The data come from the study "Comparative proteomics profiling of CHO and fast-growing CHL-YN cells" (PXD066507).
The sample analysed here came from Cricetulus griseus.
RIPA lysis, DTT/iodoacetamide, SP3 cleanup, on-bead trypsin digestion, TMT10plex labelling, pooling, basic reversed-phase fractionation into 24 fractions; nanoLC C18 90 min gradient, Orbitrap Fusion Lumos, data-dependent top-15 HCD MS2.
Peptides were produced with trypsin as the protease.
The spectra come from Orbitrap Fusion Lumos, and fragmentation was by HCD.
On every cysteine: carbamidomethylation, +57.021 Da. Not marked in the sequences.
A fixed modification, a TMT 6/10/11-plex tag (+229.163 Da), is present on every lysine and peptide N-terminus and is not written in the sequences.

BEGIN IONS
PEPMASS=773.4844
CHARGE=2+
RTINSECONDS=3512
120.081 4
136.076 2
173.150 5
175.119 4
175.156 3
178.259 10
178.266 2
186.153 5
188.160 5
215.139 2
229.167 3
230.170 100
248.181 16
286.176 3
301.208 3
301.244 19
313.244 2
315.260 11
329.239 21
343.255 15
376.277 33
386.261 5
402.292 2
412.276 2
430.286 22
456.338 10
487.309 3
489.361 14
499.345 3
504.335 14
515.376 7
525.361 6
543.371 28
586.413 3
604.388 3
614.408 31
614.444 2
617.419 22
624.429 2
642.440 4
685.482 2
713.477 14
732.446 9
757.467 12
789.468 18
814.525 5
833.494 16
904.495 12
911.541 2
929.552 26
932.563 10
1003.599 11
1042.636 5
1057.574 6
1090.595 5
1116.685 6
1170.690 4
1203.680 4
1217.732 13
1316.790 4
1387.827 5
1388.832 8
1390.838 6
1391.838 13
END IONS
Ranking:
#1 VTLAVTDIQK	very high, 99%
Formula: C64[13C]8H126N14[15N]2O20
Mass error: -0.1 ppm
Intensity explained: 66%
Bonds covered: 9 of 9
Organism: Cricetulus griseus
Measured neutral mass: 1544.954 Da
Order not fixed by the main ion series: none
Assignments: 215.14: int TL | 230.17: intact tag | 286.18: int TLA | 301.24: a1 | 329.24: b1 | 376.28: y1 | 402.29: a2 | 412.28: b2-H2O | 430.29: b2 | 487.31: y2-NH3 | 504.34: y2 | 515.38: a3 | 525.36: b3-H2O | 543.37: b3 | 586.41: a4 | 614.41: b4 | 617.42: y3 | 685.48: a5 | 713.48: b5 | 732.45: y4 | 814.53: b6 | 833.49: y5 | 911.54: b7-H2O | 929.55: b7 | 932.56: y6 | 1003.60: y7 | 1042.64: b8 | 1116.69: y8 | 1170.69: b9 | 1217.73: y9